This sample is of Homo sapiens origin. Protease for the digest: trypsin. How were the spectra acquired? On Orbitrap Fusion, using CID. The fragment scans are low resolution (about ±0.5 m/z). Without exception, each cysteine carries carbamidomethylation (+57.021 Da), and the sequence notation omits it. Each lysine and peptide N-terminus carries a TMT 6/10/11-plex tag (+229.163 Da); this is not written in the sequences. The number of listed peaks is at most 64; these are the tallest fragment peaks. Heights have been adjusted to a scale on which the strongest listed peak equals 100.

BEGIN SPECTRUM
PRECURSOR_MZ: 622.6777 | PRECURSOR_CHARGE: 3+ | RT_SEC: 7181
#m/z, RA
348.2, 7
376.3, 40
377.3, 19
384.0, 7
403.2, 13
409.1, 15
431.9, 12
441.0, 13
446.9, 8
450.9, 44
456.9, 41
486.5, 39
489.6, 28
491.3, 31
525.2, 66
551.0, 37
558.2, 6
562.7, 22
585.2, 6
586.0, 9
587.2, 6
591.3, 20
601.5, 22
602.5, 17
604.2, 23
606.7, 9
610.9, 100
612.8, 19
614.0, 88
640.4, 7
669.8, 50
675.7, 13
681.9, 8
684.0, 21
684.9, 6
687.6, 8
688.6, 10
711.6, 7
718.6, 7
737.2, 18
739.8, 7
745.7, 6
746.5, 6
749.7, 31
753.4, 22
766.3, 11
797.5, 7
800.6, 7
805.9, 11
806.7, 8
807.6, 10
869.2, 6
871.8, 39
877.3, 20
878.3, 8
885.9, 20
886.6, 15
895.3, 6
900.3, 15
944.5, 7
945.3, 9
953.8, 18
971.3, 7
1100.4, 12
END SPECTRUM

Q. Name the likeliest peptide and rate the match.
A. {"ANPQLFAEFQDK": "high"}

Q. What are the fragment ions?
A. 376.3 (y1) | 384.0 (y4(2+)) | 450.9 (b6(2+)) | 486.5 (b7(2+)) | 491.3 (y2) | 551.0 (b8(2+)) | 614.0 (y8(2+)) | 640.4 (b4) | 688.6 (b10(2+)) | 753.4 (b5) | 766.3 (y4)